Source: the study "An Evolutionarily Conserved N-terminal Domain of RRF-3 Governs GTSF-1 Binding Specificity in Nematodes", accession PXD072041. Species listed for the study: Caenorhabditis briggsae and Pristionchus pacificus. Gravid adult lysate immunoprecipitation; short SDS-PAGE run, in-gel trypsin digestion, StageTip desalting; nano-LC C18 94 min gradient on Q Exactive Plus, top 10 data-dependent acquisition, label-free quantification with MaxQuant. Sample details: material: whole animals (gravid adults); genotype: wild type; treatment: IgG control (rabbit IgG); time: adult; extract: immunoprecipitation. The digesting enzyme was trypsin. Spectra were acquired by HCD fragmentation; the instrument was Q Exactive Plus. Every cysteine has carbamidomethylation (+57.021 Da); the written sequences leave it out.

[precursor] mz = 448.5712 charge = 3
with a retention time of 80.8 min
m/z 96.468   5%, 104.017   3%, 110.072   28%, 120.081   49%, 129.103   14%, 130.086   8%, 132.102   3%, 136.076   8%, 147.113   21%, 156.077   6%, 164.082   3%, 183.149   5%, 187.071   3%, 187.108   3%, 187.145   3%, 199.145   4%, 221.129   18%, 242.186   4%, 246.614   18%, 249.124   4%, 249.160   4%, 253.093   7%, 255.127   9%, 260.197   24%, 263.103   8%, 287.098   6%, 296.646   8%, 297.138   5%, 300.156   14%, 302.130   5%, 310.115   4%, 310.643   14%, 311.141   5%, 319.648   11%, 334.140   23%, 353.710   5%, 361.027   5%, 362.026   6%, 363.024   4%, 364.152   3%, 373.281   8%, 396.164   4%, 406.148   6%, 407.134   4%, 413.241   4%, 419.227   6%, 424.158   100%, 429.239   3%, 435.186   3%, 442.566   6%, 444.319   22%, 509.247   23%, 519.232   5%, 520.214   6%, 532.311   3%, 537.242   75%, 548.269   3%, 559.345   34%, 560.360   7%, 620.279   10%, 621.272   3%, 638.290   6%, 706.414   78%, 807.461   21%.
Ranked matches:
* HN[Deamidated]GNITFDALLK	98%
Error: +2.7 ppm
Matched intensity: 84%
Neutral mass: 1342.692 Da
Labelled peaks:
m/z 96.468   5% "?", 104.017   3% "?", 110.072   28% "immonium H", 120.081   49% "immonium F", 129.103   14% "y1-H2O", 130.086   8% "y1-NH3", 132.102   3% "?", 136.076   8% "?", 147.113   21% "y1", 156.077   6% "?", 164.082   3% "?", 183.149   5% "?", 187.071   3% "int. DA", 187.108   3% "?", 187.145   3% "y3 2+", 199.145   4% "?", 221.129   18% "int. TF-CO", 242.186   4% "y2-H2O", 246.614   18% "?", 249.124   4% "int. TF", 249.160   4% "?", 253.093   7% "b2", 255.127   9% "?", 260.197   24% "y2", 263.103   8% "int. FD", 287.098   6% "int. N[Deamidated]GN", 296.646   8% "?", 297.138   5% "?", 300.156   14% "int. DAL", 302.130   5% "?", 310.115   4% "b3", 310.643   14% "b6-H2O 2+", 311.141   5% "?", 319.648   11% "b6 2+", 334.140   23% "int. FDA", 353.710   5% "y6 2+", 361.027   5% "?", 362.026   6% "?", 363.024   4% "?", 364.152   3% "int. TFD", 373.281   8% "y3", 396.164   4% "a4", 406.148   6% "b4-H2O", 407.134   4% "b4-NH3", 413.241   4% "int. DALL", 419.227   6% "?", 424.158   100% "b4", 429.239   3% "?", 435.186   3% "int. TFDA", 442.566   6% "parent-H2O 3+", 444.319   22% "y4", 509.247   23% "a5", 519.232   5% "b5-H2O", 520.214   6% "b5-NH3", 532.311   3% "?", 537.242   75% "b5", 548.269   3% "?", 559.345   34% "y5", 560.360   7% "?", 620.279   10% "b6-H2O", 621.272   3% "?", 638.290   6% "b6", 706.414   78% "y6", 807.461   21% "y7".